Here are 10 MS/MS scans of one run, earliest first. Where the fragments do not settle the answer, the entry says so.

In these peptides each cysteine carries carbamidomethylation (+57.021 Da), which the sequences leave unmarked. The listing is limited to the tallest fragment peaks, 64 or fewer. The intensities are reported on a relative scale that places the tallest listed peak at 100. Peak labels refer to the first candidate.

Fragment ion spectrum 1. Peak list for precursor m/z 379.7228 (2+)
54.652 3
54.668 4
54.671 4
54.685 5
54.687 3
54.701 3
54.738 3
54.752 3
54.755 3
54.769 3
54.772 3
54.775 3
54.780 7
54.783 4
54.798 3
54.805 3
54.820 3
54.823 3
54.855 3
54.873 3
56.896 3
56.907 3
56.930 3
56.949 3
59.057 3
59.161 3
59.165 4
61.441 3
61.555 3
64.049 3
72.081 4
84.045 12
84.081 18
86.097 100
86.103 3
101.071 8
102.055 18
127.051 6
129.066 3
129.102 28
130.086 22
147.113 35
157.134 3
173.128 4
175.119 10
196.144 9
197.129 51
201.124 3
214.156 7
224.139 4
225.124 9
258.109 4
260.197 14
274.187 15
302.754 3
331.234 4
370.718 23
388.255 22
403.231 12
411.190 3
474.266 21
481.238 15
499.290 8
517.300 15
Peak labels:
y1 +K	147.11
y2 +L	260.20
y3 +A	331.23
y4 +G	388.26
y5 +E	517.30
y1-18	129.10
y1-17	130.09
y5-18	499.29
b2-18	224.14
b2-17	225.12
b4-17	411.19
b5-18	481.24
a1	101.07
a2	214.16
precursor-18^2	370.72
GA internal	129.07
EGA internal	258.11
immonium E-18	84.05
immonium K-17	84.08
immonium L/I	86.10
immonium E	102.06
Proposed peptides: {"QLEGALK": "probable, 95%"}
Elemental formula: C33H59N9O11
Calculated mass: 757.4334 Da
Mass error: -3.1 ppm
Bond coverage: 5 of 6

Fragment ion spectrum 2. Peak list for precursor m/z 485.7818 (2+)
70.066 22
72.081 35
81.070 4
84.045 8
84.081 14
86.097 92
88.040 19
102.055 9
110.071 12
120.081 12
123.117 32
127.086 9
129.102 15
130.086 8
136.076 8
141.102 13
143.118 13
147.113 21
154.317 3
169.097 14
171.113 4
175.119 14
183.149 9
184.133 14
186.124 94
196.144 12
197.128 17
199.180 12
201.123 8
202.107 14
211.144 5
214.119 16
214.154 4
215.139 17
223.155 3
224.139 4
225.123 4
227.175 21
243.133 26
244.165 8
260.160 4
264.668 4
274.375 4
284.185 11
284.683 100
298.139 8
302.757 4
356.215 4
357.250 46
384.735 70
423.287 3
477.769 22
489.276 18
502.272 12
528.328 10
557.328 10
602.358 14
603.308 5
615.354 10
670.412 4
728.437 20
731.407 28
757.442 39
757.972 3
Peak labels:
y1 +K	147.11
y3 +PI	357.25
y5 +AE	557.33
y6 +L	670.41
y7 +S	757.44
b2 +NV	214.12
y1-18	129.10
y1-17	130.09
a2	186.12
AEP internal	298.14
immonium P	70.07
immonium V	72.08
immonium E-18	84.05
immonium K-17	84.08
immonium L/I	86.10
immonium E	102.06
Proposed peptides: {"NVSLAEPIK": "favoured, 80%"}

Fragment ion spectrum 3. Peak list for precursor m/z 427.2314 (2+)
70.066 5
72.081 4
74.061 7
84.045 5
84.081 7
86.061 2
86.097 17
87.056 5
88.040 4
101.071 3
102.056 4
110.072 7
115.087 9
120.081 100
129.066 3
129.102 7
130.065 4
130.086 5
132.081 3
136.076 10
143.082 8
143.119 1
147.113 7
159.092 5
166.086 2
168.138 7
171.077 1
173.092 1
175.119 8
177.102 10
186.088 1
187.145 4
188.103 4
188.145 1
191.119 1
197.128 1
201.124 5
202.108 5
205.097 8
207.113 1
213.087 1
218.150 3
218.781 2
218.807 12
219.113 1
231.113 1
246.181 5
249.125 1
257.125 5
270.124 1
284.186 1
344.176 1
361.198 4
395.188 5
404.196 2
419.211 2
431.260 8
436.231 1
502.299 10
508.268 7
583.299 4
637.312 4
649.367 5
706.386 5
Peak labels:
y1 +K	147.11
y2 +V	246.18
y7	706.39
b4	404.20
y1-18	129.10
y1-17	130.09
NAA internal	257.13
immonium V	72.08
immonium K-17	84.08
immonium N	87.06
immonium F	120.08
Proposed peptides: {"FNAAGFVK": "uncertain, 50%"}

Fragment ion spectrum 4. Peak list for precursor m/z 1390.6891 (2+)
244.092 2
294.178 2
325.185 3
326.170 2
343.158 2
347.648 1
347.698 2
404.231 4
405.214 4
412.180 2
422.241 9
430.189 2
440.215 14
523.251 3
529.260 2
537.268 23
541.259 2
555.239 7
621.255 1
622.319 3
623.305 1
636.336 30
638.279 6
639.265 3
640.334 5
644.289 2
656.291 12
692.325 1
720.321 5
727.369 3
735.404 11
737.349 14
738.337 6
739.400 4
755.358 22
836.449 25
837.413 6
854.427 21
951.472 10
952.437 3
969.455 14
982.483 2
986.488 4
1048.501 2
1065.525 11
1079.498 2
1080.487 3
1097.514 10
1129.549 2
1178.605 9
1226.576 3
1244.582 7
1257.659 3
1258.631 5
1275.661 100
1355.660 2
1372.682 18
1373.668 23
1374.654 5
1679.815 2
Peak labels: nothing assigned
Proposed peptides: unidentified

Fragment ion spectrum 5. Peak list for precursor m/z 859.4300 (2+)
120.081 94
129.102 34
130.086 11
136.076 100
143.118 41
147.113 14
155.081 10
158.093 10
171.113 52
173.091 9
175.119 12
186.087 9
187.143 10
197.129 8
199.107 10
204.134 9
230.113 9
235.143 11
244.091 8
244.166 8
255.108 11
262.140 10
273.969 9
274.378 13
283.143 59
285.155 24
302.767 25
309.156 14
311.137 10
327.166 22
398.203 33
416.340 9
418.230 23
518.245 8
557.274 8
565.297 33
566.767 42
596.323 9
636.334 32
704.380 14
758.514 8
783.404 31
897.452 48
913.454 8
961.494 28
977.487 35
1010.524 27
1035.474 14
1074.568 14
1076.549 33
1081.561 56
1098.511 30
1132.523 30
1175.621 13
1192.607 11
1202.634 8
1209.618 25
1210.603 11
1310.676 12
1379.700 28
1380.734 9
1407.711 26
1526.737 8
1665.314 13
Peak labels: nothing assigned
Proposed peptides: unidentified

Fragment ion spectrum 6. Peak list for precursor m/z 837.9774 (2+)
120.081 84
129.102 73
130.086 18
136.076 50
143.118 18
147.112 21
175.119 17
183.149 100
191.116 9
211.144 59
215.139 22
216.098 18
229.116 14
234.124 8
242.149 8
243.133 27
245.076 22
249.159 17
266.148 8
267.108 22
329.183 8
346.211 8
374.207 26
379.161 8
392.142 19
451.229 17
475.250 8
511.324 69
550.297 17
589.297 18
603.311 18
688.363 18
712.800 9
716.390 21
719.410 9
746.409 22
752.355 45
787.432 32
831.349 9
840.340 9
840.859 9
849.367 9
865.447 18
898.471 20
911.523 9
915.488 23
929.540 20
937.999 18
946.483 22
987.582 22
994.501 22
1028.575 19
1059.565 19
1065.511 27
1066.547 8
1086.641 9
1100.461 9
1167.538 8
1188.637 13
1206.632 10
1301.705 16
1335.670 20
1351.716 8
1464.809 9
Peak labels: nothing assigned
Proposed peptides: not identified

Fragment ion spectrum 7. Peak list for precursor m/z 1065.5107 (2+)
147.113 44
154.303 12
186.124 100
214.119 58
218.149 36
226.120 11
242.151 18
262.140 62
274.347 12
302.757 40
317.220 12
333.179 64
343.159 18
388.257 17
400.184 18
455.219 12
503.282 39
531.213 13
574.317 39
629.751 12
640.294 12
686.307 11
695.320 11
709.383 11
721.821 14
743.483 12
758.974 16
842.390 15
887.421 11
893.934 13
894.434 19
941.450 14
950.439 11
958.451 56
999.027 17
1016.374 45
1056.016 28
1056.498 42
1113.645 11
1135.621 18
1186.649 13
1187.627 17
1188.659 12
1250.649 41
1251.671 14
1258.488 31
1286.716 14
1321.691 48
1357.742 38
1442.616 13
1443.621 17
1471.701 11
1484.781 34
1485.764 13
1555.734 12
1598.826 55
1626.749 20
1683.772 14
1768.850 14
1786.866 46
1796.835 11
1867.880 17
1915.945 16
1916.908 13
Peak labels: nothing assigned
Proposed peptides: unidentified

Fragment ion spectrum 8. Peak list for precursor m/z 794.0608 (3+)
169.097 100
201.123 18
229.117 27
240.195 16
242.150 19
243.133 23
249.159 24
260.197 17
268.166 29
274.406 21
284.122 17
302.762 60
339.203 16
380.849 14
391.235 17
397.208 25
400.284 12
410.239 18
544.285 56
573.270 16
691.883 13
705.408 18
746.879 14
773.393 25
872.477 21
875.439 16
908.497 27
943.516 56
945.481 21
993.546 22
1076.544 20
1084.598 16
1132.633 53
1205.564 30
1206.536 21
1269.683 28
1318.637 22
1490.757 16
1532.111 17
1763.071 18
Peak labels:
y4	544.29
y7 +GTA	773.39
y9 +AT	945.48
y11 +EM	1205.56
y12 +I	1318.64
y14 +TA	1490.76
b5	573.27
Proposed peptides: {"ADIWSFGITAIEMATGTAPYHK": "probable, 90%"}
Elemental formula: C109H162N26O32S
Calculated mass: 2379.1569 Da
Mass error: +1.5 ppm
Bond coverage: 7 of 21

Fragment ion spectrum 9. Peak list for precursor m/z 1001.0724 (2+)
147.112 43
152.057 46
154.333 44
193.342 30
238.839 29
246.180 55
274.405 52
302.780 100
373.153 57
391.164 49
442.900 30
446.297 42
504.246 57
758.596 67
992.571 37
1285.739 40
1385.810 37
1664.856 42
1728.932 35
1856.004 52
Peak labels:
y1 +K	147.11
y2 +V	246.18
y4 +SI	446.30
y11	1285.74
b3 +EFN	391.16
b4 +L	504.25
b3-18	373.15
precursor-17^2	992.57
Proposed peptides: {"EFNLIVNLVREVESIVK": "probable, 90%"}
Elemental formula: C91H153N23O27
Calculated mass: 2000.1306 Da
Mass error: -0.2 ppm
Bond coverage: 6 of 16

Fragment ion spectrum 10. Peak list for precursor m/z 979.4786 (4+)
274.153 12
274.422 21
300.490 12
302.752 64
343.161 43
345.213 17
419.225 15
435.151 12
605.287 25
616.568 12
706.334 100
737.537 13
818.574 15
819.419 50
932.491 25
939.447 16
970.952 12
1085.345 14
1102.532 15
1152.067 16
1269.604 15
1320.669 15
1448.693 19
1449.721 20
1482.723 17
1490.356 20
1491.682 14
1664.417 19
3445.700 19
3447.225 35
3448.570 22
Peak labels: nothing assigned
Proposed peptides: no peptide assigned

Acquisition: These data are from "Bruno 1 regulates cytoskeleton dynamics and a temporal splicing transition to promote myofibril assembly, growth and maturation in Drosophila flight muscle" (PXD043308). Derived from Drosophila melanogaster. Conditions of this sample: material: flight muscle. The enzyme used for digestion was trypsin. MS/MS on Q Exactive HF, fragmentation by HCD.